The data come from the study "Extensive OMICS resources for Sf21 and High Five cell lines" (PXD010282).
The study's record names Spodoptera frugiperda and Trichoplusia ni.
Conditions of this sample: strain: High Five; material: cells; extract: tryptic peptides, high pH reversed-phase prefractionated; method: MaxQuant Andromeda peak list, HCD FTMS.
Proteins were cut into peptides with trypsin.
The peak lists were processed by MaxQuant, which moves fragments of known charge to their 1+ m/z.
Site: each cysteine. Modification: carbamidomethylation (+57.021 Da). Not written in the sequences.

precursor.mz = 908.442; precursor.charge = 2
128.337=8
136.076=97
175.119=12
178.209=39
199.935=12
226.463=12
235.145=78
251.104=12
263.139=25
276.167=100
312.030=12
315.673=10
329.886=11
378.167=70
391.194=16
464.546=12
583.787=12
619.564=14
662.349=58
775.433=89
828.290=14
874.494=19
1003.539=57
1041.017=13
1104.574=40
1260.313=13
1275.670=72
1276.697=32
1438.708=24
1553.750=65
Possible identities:
* YVDYGNTEVISLADTR 0.99
Mods: none
Formula: C79H122N20O29
Theoretical neutral mass: 1814.8687 Da
Matched intensity: 75%
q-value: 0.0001
From protein: Uncharacterized protein LOC113496502 (LOC113496502, A0A7E5VT69)
Neutral mass: 1814.869 Da
Order not fixed by the main ion series: Y1-V2, G5-T7, S11-A13
Assigned peaks:
136.076,imm. Y
175.119,y1
235.145,a2
263.139,b2
276.167,y2
378.167,b3
391.194,y3
662.349,y6
775.433,y7
874.494,y8
1003.539,y9
1275.670,y12
1438.708,y13
1553.750,y14